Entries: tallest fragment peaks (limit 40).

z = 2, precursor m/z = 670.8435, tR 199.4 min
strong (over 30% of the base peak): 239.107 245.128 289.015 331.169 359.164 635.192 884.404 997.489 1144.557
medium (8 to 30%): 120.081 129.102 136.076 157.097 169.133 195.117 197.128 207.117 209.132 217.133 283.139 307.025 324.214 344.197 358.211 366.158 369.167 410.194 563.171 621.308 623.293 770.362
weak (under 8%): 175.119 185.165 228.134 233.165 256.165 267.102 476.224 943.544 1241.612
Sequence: VPFINFFD(-h2o)GFR
Assignment confidence: 85%
Mods: dehydration on D8 | Molecular formula: C68H89N15O14 | Error: +0.8 ppm | Bonds covered: 8 of 10 | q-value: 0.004 | Observed mass: 1339.672 Da | Residues the ladder does not order: D8-F10
Marked peaks: imm(F) = 120.081 | a_2 = 169.133 | y_1 = 175.119 | b_2 = 197.128 | b_3 = 344.197 | internal-PFI = 358.211 | y_4 = 476.224 | y_10^2 = 621.308 | y_5 = 623.293 | y_6 = 770.362 | y_7 = 884.404 | y_8 = 997.489 | y_9 = 1144.557 | y_10 = 1241.612

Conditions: Conditions of this sample: organism: human gut microbiota; material: fecal microbes (stool). The proteins were cleaved with trypsin. Run on Orbitrap Fusion, fragmented with HCD.